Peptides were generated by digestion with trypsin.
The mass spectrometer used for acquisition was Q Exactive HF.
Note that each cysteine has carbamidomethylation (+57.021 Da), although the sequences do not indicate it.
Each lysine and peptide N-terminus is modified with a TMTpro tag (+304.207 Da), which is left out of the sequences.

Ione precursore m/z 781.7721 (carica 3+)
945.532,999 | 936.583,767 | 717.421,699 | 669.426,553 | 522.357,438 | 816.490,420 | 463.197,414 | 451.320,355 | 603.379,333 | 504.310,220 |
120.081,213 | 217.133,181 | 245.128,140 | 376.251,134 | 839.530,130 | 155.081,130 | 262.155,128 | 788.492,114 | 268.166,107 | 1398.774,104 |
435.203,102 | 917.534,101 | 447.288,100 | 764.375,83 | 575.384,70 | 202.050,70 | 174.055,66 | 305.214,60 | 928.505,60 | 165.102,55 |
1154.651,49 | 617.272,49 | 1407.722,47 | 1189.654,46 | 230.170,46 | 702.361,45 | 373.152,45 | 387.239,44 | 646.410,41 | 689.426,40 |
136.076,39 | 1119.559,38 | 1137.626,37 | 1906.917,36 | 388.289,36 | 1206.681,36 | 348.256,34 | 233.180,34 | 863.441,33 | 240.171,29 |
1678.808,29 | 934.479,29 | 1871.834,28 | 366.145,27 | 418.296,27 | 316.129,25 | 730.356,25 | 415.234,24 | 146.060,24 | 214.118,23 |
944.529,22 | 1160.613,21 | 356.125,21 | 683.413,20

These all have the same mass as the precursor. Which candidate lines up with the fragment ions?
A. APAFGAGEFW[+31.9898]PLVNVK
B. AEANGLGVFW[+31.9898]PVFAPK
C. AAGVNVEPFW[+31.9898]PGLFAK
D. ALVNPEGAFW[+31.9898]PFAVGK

C

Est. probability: 0.90
Interpreted peaks: y1 = 451.320, y2 = 522.357, y3 = 669.426, y5 = 839.530, y6 = 936.583, y7 = 1154.651, y9 = 1398.774, b1 = 376.251, b2 = 447.288, b3 = 504.310, b4 = 603.379, b5 = 717.421, b6 = 816.490, b7 = 945.532, b9 = 1189.654, b10 = 1407.722, y7-NH3 = 1137.626, b7-NH3 = 928.505, a1 = 348.256, a4 = 575.384, a5 = 689.426, a6 = 788.492, a7 = 917.534, int. PG = 155.081, int. VN = 214.118, int. PF-CO = 217.133, int. PF = 245.128, int. PGL = 268.166, int. W[+31.9898]P = 316.129, int. FW[+31.9898] = 366.145, int. W[+31.9898]PG = 373.152, int. PGLF = 415.234, int. PFW[+31.9898] = 463.197, int. PFW[+31.9898]PG = 617.272, int. PFW[+31.9898]PGL = 730.356, F immonium = 120.081, intact tag = 305.214